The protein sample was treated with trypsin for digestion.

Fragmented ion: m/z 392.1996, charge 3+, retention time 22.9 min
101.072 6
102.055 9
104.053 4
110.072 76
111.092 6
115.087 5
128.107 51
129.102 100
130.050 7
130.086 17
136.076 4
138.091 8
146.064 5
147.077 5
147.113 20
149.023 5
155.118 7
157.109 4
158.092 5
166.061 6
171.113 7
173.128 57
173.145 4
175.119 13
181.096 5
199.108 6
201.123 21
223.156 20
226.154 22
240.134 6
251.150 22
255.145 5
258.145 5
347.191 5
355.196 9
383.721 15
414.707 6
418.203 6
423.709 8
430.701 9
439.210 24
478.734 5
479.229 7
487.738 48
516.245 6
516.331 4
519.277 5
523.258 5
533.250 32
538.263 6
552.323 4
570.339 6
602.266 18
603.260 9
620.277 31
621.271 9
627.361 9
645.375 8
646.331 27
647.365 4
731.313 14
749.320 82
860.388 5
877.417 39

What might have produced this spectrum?
VTPKEW(ox)RDQ
Certainty: strong, 90%

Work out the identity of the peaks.
749.320 is y5, 173.128 is a2, 487.738 is y7++, 877.417 is y6, 620.277 is y4, 439.210 is y6++, 201.123 is b2, 602.266 is y4-H2O, 731.313 is y5-H2O, 430.701 is y6-NH3++, 102.055 is imm E, 355.196 is int(PKE), 479.229 is y7-NH3++, 130.050 is y1-NH3, 538.263 is y8++, 418.203 is y3, 101.072 is imm Q, 147.077 is y1, 478.734 is y7-H2O++, 860.388 is y6-NH3